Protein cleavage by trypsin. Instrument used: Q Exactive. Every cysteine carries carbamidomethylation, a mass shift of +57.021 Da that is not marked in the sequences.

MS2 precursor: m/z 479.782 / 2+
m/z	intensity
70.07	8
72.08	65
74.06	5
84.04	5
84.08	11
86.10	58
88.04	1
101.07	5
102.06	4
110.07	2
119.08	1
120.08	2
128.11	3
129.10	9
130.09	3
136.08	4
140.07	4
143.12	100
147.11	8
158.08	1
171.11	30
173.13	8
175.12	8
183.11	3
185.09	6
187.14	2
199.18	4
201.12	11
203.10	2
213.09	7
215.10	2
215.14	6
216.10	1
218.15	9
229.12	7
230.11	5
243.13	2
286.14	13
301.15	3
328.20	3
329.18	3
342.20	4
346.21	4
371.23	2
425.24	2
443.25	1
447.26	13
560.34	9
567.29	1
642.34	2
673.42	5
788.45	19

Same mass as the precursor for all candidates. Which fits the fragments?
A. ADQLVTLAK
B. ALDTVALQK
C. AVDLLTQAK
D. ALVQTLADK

Final answer: C, AVDLLTQAK. Matched b and y ion counts: 2 for A, 1 for B, 9 for C and 1 for D.

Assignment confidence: almost certain, 99%
Ions assigned: 147.11 [y1]; 218.15 [y2]; 346.21 [y3]; 447.26 [y4]; 560.34 [y5]; 673.42 [y6]; 788.45 [y7]; 171.11 [b2]; 286.14 [b3]; 129.10 [y1-H2O]; 130.09 [y1-NH3]; 201.12 [y2-NH3]; 328.20 [y3-H2O]; 329.18 [y3-NH3]; 143.12 [a2]; 187.14 [internal LT-CO]; 215.10 [internal VD]; 215.14 [internal LT]; 229.12 [internal DL]; 230.11 [internal TQ]; 301.15 [internal TQA]; 342.20 [internal DLL]; 443.25 [internal DLLT]; 72.08 [immonium V]; 74.06 [immonium T]; 84.04 [immonium Q-NH3]; 84.08 [immonium K-NH3]; 86.10 [immonium L/I]; 88.04 [immonium D]; 101.07 [immonium Q]